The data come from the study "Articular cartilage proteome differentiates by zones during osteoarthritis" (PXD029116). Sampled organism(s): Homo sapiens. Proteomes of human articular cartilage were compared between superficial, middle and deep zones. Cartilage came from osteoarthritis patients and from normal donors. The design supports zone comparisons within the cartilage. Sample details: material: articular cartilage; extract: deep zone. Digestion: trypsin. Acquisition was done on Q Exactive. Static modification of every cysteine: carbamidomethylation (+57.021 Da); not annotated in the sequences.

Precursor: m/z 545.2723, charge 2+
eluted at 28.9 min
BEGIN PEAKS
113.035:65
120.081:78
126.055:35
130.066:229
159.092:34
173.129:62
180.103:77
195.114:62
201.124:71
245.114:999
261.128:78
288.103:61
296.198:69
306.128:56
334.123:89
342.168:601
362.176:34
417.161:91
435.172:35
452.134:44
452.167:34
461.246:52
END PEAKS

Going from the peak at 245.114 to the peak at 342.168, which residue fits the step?
The difference is 97.054, which corresponds to proline (P), residue mass 97.053.

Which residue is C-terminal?
E, glutamate.

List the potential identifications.
VTIM(ox)WTPPE (prob. 0.85); or VTIMW(ox)TPPE (prob. 0.10)
Positional isomers that this scan does not fully resolve.

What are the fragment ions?
m/z 245.114: y2
m/z 342.168: y3
m/z 201.124: b2
m/z 461.246: b4
m/z 296.198: b3-H2O
m/z 173.129: a2
m/z 195.114: int PP
m/z 261.128: int IM(ox)
m/z 306.128: int M(ox)W-CO
m/z 334.123: int M(ox)W
m/z 362.176: int TIM(ox)
m/z 417.161: int M(ox)WT-H2O
m/z 435.172: int M(ox)WT
m/z 159.092: imm W

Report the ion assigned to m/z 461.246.
For m/z 461.246, the assignment is b4: the first 4 residues (VTIM), charge 1+.

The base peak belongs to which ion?
At m/z 245.114: y2, corresponding to the last 2 residues (PE), charge 1+.